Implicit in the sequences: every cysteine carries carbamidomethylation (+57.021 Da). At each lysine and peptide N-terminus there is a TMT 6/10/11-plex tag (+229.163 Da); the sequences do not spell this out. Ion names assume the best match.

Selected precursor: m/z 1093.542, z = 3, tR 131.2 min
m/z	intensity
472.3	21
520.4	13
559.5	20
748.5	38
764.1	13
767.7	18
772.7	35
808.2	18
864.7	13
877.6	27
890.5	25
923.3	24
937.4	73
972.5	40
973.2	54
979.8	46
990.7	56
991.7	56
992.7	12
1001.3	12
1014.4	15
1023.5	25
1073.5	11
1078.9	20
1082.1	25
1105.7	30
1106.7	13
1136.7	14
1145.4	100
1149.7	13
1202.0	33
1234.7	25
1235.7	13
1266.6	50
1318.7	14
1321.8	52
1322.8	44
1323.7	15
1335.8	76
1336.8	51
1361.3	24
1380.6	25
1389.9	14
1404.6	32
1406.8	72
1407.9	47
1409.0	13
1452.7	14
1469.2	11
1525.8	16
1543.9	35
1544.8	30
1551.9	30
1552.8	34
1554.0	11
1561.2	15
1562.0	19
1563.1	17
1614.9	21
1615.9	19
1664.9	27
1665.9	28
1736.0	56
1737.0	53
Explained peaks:
520.4  y3 +GSK
748.5  y5 +NN
877.6  y6 +E
990.7  y7 +L
1105.7  y8 +D
1234.7  y9 +E
1335.8  y10 +T
1406.8  y11 +A
1543.9  y12 +H
772.7  y12++
1614.9  y13 +A
808.2  y13++
864.7  y14++ +I
1404.6  y25++
1469.2  y26++ +E
472.3  b2 +LE
559.5  b3 +S
890.5  b6 +PSF
1149.7  b9 +TGT
1321.8  b11 +GD
1551.9  b13 +TE
1664.9  b14 +I
1736.0  b15 +A
937.4  b16++ +H
972.5  b17++ +A
1023.5  b18++ +T
1145.4  b20++ +ED
1202.0  b21++ +L
1266.6  b22++ +E
1380.6  b24++ +NN
1318.7  y10-NH3
1389.9  y11-NH3
1525.8  y12-H2O
767.7  b13-H2O++
1078.9  b19-H2O++
979.8  y16++ or y26+++
1106.7  y8 iso1
1235.7  y9 iso1
1322.8  b11 iso1
1336.8  y10 iso1
1407.9  y11 iso1
1544.8  y12 iso1
1552.8  b13 iso1
1615.9  y13 iso1
1665.9  b14 iso1
1737.0  b15 iso1
Best candidate: LESPSFTGTGDTEIAHATEDLENNGSK, 99%
Modifications: only the fixed ones; Intensity explained: 81%; Source protein: RNA cytosine C(5)-methyltransferase NSUN2 (NSUN2, Q08J23); Observed mass: 3277.604 Da; Residues the ladder does not order: P4-F6, T7-T9, G10-D11, T12-E13, G25-K27

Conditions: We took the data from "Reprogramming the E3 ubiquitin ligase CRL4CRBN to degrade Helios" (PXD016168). The sample was taken from Homo sapiens. Sample conditions: run type: fraction series; strain: Jurkat; material: cells; health: T-cell acute lymphoblastic leukemia cell line; time: 4 hours; tmt channels: vehicle (DMSO) x3, ALV1 1 µM, ALV2 1 µM; fraction: 12. Proteins were proteolysed with trypsin. Instrument: Orbitrap Fusion Lumos, CID. MS2 resolution: low (0.5 m/z tolerance).